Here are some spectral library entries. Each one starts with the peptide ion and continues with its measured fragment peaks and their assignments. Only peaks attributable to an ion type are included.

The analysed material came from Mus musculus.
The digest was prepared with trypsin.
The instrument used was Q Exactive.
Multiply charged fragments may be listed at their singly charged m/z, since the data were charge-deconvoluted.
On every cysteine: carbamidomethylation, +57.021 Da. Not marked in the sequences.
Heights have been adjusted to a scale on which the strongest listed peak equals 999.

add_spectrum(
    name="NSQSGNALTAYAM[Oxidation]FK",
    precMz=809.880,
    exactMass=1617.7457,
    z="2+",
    mz=np.array([120.08, 129.10, 136.08, 147.11, 174.09, 202.08, 294.18, 312.13, 330.14, 377.22, 441.22, 448.26, 512.26, 611.32, 682.36, 783.40, 847.41, 960.49]),
    RelativeIntensity=np.array([462, 749, 277, 393, 155, 485, 572, 315, 999, 360, 441, 500, 528, 291, 285, 503, 378, 495]),
    ion=["Imm-F", "y_1-H2O", "Imm-Y", "y_1", "a_2", "b_2", "y_2", "b_3-H2O", "b_3", "y_3-CH4SO", "y_3", "y_4-CH4SO", "y_4", "y_5-CH4SO", "y_6-CH4SO", "y_7-CH4SO", "y_7", "y_8"]
)
Confidence: secure